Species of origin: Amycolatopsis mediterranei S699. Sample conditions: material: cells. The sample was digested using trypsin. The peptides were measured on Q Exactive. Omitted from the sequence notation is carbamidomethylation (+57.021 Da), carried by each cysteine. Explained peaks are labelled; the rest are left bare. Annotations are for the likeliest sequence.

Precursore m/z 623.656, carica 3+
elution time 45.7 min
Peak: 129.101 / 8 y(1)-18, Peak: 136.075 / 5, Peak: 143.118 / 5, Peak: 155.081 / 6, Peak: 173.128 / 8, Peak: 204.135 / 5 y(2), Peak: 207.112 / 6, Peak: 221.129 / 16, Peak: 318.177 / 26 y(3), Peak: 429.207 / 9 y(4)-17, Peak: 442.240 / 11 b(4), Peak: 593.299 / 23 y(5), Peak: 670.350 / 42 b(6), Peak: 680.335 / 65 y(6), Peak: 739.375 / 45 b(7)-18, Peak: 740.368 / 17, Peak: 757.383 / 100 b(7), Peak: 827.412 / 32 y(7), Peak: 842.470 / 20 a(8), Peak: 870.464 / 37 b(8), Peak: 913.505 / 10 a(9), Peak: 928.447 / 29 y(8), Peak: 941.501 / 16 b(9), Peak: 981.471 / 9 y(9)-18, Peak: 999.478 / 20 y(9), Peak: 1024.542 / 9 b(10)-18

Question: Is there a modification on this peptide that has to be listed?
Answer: Nope.

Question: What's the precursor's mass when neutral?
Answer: 1867.946 Da [(m/z − 1.00728) × 3].

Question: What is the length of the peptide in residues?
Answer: 17 residues long.

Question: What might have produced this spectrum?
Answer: RVGELDSIATFSFQNGK [99%]

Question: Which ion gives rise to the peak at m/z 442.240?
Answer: At m/z 442.240 the ion is b(4), which denotes the first 4 residues (RVGE), charge 1+.

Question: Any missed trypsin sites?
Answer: The chain stayed uncut after R1, which makes 1.

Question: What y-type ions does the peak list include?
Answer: y2, y3, y5, y6, y7, y8 and y9.

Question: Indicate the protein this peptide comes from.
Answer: 3-amino-5-hydroxybenzoate synthase (rifK, O52552), residues 172 to 188.